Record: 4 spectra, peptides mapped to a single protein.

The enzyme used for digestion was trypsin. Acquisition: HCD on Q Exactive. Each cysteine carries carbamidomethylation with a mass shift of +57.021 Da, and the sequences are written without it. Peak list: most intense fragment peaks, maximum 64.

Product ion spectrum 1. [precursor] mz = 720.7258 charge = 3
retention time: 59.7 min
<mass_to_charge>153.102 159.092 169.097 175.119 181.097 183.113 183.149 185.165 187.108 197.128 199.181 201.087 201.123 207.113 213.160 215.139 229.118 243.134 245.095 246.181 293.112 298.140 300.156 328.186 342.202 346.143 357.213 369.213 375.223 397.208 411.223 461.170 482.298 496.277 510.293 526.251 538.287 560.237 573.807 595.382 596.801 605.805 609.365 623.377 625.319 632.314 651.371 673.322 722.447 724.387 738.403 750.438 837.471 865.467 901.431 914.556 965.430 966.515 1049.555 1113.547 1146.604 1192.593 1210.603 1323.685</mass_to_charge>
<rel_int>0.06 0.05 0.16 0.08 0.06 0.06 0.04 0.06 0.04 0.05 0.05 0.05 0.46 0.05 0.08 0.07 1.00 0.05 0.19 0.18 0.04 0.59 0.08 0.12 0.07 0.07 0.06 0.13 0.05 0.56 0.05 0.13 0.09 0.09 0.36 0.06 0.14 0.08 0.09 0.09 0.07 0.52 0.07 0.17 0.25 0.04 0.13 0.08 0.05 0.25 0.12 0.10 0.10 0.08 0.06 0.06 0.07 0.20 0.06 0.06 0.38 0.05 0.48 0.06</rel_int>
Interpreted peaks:
mz,ion
169.097,int PA
185.165,int VL-CO
197.128,int VP
201.087,int AE
201.123,a2
213.160,int VL
229.118,b2
245.095,int PM[Oxidation]
246.181,y2
293.112,int YE
298.140,int PAE
300.156,int AEV
328.186,b3
342.202,int EVL
346.143,int PM[Oxidation]T
357.213,y3-H2O
375.223,y3
397.208,int EVPA
461.170,int PM[Oxidation]TD
496.277,b5
510.293,int PAEVL
538.287,y4
560.237,int PM[Oxidation]TDV
573.807,y10-CH4SO^2
596.801,y10-H2O^2
605.805,y10^2
623.377,int PAEVLL
625.319,b6
651.371,y5
673.322,int PM[Oxidation]TDVL
724.387,b7
750.438,y6
837.471,b8
865.467,y7
966.515,y8
1049.555,y9-CH4SO
1113.547,y9
1146.604,y10-CH4SO
1192.593,y10-H2O
1210.603,y10
1323.685,y11
Rank 1: VEVPAEVLLPM[Oxidation]TDVLYEVK, probability 0.99

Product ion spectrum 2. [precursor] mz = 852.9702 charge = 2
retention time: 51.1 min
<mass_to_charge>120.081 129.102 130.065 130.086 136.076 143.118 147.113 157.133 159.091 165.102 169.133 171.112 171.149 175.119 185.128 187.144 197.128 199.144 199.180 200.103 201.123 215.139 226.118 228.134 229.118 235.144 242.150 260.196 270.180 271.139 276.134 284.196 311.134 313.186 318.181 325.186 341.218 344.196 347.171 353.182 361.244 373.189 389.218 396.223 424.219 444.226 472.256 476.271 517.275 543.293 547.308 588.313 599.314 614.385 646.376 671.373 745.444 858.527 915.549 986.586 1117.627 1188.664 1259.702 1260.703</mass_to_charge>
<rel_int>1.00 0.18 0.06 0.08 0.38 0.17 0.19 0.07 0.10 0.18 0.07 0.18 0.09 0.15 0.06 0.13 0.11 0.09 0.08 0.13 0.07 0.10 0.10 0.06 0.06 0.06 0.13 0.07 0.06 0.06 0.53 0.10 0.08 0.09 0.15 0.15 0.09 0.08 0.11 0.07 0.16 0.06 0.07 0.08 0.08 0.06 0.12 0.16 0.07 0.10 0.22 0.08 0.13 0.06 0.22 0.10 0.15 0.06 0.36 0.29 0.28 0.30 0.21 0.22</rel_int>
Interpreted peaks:
mz,ion
120.081,F immonium
129.102,y1-H2O
130.086,y1-NH3
143.118,a2
147.113,y1
171.112,b2
171.149,int VV-CO
187.144,int TI-CO
197.128,int TI-H2O
199.144,int VV
200.103,int QA
215.139,int TI
242.150,int AGL
260.196,y2
270.180,int GLV
271.139,int QAA
276.134,int FQ
318.181,b3
341.218,int AGLV
347.171,int FQA
361.244,y3
373.189,int MAGL
389.218,int LFQ
476.271,y4
517.275,b5
547.308,y5
588.313,b6
646.376,y6
745.444,y7
858.527,y8
915.549,y9
986.586,y10
1117.627,y11
1188.664,y12
1259.702,y13
1260.703,y13 iso1
Rank 1: GLFQAAMAGLVVADTIK, probability 0.99

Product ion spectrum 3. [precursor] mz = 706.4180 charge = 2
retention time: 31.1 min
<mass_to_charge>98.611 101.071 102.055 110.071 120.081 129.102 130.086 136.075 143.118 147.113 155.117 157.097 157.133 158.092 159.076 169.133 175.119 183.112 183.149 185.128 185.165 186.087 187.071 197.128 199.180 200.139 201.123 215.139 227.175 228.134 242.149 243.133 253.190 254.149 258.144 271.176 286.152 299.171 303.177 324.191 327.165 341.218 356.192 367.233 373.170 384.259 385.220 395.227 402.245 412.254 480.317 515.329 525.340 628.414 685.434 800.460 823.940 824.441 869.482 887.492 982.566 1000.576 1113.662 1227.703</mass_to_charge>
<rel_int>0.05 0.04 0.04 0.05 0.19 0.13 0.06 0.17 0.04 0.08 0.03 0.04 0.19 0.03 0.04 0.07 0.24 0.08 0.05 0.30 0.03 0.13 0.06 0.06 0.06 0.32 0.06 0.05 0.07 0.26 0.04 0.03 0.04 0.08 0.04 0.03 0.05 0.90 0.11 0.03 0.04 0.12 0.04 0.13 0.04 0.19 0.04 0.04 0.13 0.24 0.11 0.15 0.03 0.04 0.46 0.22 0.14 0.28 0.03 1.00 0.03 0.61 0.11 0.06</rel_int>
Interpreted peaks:
mz,ion
101.071,Q immonium
157.133,a2
158.092,y1-NH3
175.119,y1
183.112,int LS-H2O
185.128,b2
186.087,int AN
199.180,int LL-CO
200.139,int NL-CO
201.123,int LS
227.175,int LL
228.134,int NL
271.176,a3
286.152,y2-NH3
299.171,b3
303.177,y2
341.218,int NLL
373.170,int LSDG
384.259,a4
385.220,y3-NH3
395.227,b4-NH3
402.245,y3
412.254,b4
515.329,y4
525.340,b5
628.414,y5
685.434,y6
800.460,y7
869.482,y8-H2O
887.492,y8
982.566,y9-H2O
1000.576,y9
1113.662,y10
1227.703,y11
Rank 1: LANLLSDGIIVQR, probability 0.99

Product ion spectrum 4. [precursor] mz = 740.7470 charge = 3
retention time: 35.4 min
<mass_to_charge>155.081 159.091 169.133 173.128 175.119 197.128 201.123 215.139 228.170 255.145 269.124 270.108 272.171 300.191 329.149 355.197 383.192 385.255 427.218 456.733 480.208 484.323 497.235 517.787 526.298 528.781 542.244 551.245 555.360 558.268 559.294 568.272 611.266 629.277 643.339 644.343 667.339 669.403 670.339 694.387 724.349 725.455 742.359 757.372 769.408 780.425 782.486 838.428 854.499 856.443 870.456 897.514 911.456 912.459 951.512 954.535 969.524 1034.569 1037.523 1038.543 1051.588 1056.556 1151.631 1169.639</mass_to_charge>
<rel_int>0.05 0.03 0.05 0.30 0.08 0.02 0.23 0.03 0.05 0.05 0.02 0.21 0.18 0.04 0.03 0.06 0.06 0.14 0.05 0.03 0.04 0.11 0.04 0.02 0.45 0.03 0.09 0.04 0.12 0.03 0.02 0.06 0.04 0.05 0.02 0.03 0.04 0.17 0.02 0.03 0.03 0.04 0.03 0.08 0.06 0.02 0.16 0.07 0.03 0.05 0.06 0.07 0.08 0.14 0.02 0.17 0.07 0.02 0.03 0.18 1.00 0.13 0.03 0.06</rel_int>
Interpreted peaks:
mz,ion
155.081,int PG
173.128,a2
175.119,y1
201.123,b2
228.170,int VK
255.145,y2-NH3
270.108,int PGD
272.171,y2
300.191,b3
355.197,int SIPG
383.192,int IPGD
385.255,y3
427.218,int PSLE
484.323,y4
497.235,int PGDLN
517.787,y10-NH3^2
526.298,y10^2
528.781,b10^2
542.244,int PSLED
555.360,y5
568.272,int PGDLNA
629.277,int PSLEDS
669.403,y6
725.455,b7
782.486,y7
854.499,b8
897.514,y8
951.512,b9-H2O
954.535,y9
969.524,b9
1034.569,y10-NH3
1038.543,b10-H2O
1051.588,y10
1056.556,b10
1151.631,b11-H2O
1169.639,b11
Rank 1: SIVKPSLEDSIPGDLNAVLPR, probability 0.99

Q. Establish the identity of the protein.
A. NAD(FAD)-utilizing dehydrogenase (COPRO5265_0654, B5Y8A6, Coprothermobacter proteolyticus).

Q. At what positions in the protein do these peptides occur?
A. VEVPAEVLLPMTDVLYEVK (233-251), LANLLSDGIIVQR (325-337), SIVKPSLEDSIPGDLNAVLPR (355-375), GLFQAAMAGLVVADTIK (439-455).

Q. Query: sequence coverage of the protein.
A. Coverage by residue: 70 of 459 (15%).